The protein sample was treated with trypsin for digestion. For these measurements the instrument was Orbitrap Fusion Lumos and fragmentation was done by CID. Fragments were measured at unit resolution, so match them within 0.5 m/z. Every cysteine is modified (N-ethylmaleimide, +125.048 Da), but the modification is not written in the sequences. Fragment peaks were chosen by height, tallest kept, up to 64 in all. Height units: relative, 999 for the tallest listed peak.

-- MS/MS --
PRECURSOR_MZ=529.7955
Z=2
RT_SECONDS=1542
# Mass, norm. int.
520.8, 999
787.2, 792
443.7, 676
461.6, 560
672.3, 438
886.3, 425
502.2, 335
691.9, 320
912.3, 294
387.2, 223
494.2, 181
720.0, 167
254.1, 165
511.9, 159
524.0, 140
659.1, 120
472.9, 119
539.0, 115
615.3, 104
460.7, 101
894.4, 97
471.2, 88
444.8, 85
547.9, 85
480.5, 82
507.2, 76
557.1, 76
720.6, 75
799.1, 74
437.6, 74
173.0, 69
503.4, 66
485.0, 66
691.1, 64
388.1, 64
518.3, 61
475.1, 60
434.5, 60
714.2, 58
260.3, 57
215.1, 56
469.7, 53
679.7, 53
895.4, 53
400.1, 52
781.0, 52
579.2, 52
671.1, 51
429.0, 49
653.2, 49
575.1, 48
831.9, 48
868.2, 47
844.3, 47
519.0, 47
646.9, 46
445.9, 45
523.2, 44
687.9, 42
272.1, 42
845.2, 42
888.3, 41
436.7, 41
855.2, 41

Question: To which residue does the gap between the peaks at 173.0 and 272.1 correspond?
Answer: The distance between the peaks is 99.1, which fits the residue mass of valine (V), 99.1.

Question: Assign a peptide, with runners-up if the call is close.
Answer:
#1 ATVDGLNQLK - near certain, 99%

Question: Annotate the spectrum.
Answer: 173.0 [b2]; 254.1 [b3-H2O]; 260.3 [y2]; 272.1 [b3]; 387.2 [b4]; 443.7 [y8++]; 494.2 [y9++]; 502.2 [y4]; 520.8 [prec-H2O++]; 539.0 [b6-H2O]; 557.1 [b6]; 615.3 [y5]; 653.2 [b7-H2O]; 672.3 [y6]; 787.2 [y7]; 886.3 [y8]; 894.4 [b9-H2O]; 912.3 [b9]

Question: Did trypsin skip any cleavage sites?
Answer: Missed cleavages: none.

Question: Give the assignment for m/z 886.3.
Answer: The ion y8 gives the peak at m/z 886.3; it corresponds to the last 8 residues (VDGLNQLK), charge 1+.

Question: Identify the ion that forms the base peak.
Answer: The signal at m/z 520.8 corresponds to prec-H2O++, namely the whole peptide after loss of water.